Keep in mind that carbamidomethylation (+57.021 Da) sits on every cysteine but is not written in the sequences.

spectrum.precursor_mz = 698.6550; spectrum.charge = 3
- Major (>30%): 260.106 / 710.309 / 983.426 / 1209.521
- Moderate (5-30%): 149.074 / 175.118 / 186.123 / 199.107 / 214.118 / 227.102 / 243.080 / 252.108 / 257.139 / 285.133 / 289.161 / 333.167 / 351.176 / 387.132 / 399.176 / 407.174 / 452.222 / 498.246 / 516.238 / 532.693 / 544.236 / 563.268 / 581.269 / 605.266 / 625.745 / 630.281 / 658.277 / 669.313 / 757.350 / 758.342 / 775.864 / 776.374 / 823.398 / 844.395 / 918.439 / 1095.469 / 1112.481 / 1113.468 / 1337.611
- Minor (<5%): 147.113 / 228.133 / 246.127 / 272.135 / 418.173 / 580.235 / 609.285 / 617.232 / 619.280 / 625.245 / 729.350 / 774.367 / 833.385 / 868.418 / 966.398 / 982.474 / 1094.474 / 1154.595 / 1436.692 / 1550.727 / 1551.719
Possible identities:
  MQFHNVKPECLEEYNR (secure)
Precursor error: -1.3 ppm
Intensity explained: 86%
Bond coverage: 14 of 15
Neutral mass: 2092.943 Da
Fragment assignments:
- 175.118: y1
- 186.123: int(NV-CO)
- 199.107: int(PE-CO)
- 214.118: int(NV)
- 227.102: int(PE)
- 243.080: b2-NH3
- 252.108: int(HN)
- 257.139: int(FH-CO)
- 260.106: b2
- 272.135: y2-NH3
- 285.133: int(FH)
- 289.161: y2
- 351.176: int(HNV)
- 387.132: int(PEC)
- 399.176: int(FHN)
- 407.174: b3
- 452.222: y3
- 498.246: int(FHNV)
- 516.238: a4
- 544.236: b4
- 563.268: y4-H2O
- 581.269: y4
- 605.266: y9^2
- 630.281: a5
- 658.277: b5
- 669.313: y10^2
- 710.309: y5
- 729.350: a6
- 757.350: b6
- 758.342: b6 M+1
- 775.864: y12^2
- 776.374: y12^2 M+1
- 823.398: y6
- 844.395: y13^2
- 868.418: b7-NH3
- 966.398: y7-NH3
- 982.474: b8
- 983.426: y7
- 1112.481: y8
- 1113.468: y8 M+1
- 1209.521: y9
- 1337.611: y10
- 1436.692: y11
- 1550.727: y12
- 1551.719: y12 M+1

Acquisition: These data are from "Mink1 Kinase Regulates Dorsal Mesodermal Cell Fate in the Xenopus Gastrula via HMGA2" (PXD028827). Organism(s): Xenopus tropicalis. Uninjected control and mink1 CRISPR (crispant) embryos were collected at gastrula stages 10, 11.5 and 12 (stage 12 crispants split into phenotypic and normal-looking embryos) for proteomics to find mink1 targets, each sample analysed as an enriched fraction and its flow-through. Experimental condition: material: whole embryo lysate, soluble fraction; genotype: mink1 crispant; treatment: Cas9 with mink1 sgRNA injection; time: stage 11.5. Instrument used: LTQ Orbitrap Elite.